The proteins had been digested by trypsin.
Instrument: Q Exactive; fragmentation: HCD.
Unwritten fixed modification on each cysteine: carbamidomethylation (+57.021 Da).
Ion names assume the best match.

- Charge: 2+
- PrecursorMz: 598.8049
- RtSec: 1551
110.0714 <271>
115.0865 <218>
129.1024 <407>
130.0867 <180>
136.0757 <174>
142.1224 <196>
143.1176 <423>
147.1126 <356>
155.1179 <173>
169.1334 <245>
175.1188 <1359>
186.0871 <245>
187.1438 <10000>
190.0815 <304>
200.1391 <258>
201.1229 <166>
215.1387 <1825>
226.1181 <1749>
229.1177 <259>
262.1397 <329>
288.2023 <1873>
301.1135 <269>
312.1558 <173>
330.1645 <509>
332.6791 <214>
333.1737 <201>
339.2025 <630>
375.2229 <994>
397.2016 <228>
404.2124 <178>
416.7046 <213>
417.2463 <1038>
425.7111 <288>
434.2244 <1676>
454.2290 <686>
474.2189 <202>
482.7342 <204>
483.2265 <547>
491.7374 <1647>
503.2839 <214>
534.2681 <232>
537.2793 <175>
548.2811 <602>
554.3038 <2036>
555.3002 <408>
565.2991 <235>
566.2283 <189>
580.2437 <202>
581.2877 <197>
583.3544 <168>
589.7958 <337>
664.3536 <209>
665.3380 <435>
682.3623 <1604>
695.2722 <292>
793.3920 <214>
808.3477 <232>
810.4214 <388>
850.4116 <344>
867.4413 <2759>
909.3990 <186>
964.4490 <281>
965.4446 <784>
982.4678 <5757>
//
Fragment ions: 175.1188: y1 +R, 288.2023: y2 +L, 417.2463: y3 +E, 554.3038: y4 +H, 682.3623: y5 +Q, 810.4214: y6 +Q, 867.4413: y7 +G, 434.2244: y7²⁺, 982.4678: y8 +D, 491.7374: y8²⁺, 548.2811: y9²⁺ +L, 215.1387: b2 +TL, 330.1645: b3 +D, 909.3990: b8, 537.2793: y4-NH3, 664.3536: y5-H2O, 665.3380: y5-NH3, 332.6791: y5-H2O²⁺, 333.1737: y5-NH3²⁺, 793.3920: y6-NH3, 397.2016: y6-NH3²⁺, 850.4116: y7-NH3, 425.7111: y7-NH3²⁺, 964.4490: y8-H2O, 965.4446: y8-NH3, 482.7342: y8-H2O²⁺, 483.2265: y8-NH3²⁺, 312.1558: b3-H2O, 187.1438: a2, 589.7958: prec-H2O²⁺, 186.0871: int GQ, 201.1229: int LD-CO, 229.1177: int LD, 301.1135: int DGQ, 110.0714: H immonium
Peptide call: TLDGQQHELR
Probability: 0.99
Mods: none
Molecular formula: C49H81N17O18
Matched intensity: 79%
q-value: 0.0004
Cleavage: one end was not made by the enzyme
Order not fixed by the main ion series: none